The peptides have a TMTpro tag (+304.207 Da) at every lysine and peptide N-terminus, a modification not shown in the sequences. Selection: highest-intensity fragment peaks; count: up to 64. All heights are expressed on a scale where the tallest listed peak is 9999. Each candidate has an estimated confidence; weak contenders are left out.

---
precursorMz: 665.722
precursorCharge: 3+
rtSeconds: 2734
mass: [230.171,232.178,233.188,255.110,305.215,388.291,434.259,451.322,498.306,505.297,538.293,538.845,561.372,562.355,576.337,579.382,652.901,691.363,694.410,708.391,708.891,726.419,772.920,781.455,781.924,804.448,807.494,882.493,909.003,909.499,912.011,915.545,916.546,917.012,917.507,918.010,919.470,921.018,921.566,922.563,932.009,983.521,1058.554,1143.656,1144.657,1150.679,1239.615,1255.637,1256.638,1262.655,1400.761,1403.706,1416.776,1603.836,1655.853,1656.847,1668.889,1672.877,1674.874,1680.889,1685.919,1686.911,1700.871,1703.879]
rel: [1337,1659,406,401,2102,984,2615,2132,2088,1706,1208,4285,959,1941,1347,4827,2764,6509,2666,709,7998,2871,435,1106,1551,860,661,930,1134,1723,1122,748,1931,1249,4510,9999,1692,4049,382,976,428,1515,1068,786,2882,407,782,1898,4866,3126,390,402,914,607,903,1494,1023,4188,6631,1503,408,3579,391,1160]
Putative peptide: EAADLDRLIDQK (high, 99%)
Chemical formula: C74[13C]14H149N19[15N]4O28 | Monoisotopic mass: 1994.1293 Da | Intensity explained: 40% | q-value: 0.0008 | Protein: Laminin subunit gamma-1 (Lamc1, P02468) | Taxon: Mus musculus | Order not fixed by the main ion series: none
Labelled peaks: 708.891 = b10 2+, 691.363 = b4, 579.382 = y2, 538.845 = y6 2+, 652.901 = y8 2+, 694.410 = y3, 434.259 = b1, 451.322 = y1, 305.215 = tag ion, 498.306 = internal LDRL, 562.355 = y2-NH3, 505.297 = b2, 919.470 = b6, 576.337 = b3, 538.293 = b7 2+, 781.455 = y11 2+, 1058.554 = b7-NH3, 561.372 = y2-H2O, 1416.776 = b10, 804.448 = b5, 807.494 = y4, 772.920 = b11 2+

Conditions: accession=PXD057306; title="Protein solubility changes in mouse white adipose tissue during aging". Taxon: Mus musculus. Sample conditions: run type: fraction series; material: white adipose tissue; fraction: basic pH reverse phase fraction 26. Digestion of the proteins employed trypsin. Data were collected with HCD fragmentation on Q Exactive HF.